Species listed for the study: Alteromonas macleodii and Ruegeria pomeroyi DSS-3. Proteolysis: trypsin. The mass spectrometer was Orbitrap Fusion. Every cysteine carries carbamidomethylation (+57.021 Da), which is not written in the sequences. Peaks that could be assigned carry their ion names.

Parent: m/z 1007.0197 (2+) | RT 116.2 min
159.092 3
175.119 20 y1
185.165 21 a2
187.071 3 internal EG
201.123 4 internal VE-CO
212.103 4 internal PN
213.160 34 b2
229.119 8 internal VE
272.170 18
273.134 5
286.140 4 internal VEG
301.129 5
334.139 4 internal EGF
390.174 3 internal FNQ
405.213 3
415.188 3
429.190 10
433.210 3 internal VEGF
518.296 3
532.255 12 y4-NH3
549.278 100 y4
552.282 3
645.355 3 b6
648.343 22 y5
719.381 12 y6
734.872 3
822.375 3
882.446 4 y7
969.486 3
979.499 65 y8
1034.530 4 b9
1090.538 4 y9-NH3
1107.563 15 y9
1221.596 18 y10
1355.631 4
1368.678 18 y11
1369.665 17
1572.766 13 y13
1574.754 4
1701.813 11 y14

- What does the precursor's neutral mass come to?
  2012.025 Da, where the mass equals 2 times (m/z − 1.00728).

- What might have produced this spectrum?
  VLVEGFFNQPYAVPNYR [0.90]

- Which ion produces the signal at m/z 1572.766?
  m/z 1572.766 is y13: the last 13 residues (GFFNQPYAVPNYR), charge 1+.